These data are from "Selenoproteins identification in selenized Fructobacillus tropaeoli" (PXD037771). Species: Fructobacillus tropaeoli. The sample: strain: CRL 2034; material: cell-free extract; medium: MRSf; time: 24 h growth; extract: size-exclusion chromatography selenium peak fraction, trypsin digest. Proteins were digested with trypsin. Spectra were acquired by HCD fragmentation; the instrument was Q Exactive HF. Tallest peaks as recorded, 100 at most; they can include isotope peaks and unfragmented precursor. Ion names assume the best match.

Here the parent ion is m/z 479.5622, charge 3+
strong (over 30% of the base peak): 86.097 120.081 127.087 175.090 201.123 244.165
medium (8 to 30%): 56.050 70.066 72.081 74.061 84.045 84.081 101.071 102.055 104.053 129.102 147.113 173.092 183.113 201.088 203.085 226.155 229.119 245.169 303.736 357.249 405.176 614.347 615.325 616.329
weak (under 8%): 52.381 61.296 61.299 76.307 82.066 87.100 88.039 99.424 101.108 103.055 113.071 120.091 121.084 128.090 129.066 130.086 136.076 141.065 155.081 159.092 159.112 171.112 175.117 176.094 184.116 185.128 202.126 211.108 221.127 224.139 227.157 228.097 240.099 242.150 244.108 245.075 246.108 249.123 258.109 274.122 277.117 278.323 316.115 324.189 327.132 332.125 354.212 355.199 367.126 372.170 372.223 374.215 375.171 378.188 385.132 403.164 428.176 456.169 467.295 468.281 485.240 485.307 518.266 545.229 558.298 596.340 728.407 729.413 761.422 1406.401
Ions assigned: 147.11 [y1 +K] | 74.06 [y1^2] | 244.17 [y2 +P] | 357.25 [y3 +L] | 485.31 [y4 +Q] | 614.35 [y5 +E] | 761.42 [y6 +F] | 203.09 [b2 +AM] | 274.12 [b3 +A] | 403.16 [b4 +E] | 129.10 [y1-H2O] | 130.09 [y1-NH3] | 226.16 [y2-H2O] | 467.30 [y4-H2O] | 468.28 [y4-NH3] | 596.34 [y5-H2O] | 175.09 [a2] | 375.17 [a4] | 173.09 [int. AE-CO] | 201.09 [int. AE] | 221.13 [int. TF-CO] | 240.10 [int. EQ-H2O] | 242.15 [int. QL] | 245.08 [int. ED] | 249.12 [int. TF] | 258.11 [int. EQ] | 277.12 [int. FE] | 316.12 [int. AED] | 332.13 [int. MAE] | 405.18 [int. FEQ] | 70.07 [imm P] | 84.05 [imm E-H2O] | 84.08 [imm K-NH3] | 86.10 [imm L/I] | 88.04 [imm D] | 101.07 [imm Q] | 101.11 [imm K] | 102.06 [imm E] | 104.05 [imm M] | 120.08 [imm F] | 87.10 [imm L/I iso1] | 121.08 [imm F iso1] | 176.09 [a2 iso1] | 227.16 [y2-H2O iso1] | 245.17 [y2 iso1]
Ranking:
1. AMAEDGTFEQLPK, near certain, 99%
Precursor mass error: -0.4 ppm
Explained intensity: 67%
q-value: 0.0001
Taxon: Fructobacillus tropaeoli
Order taken from the database: A1-M2, D5-T7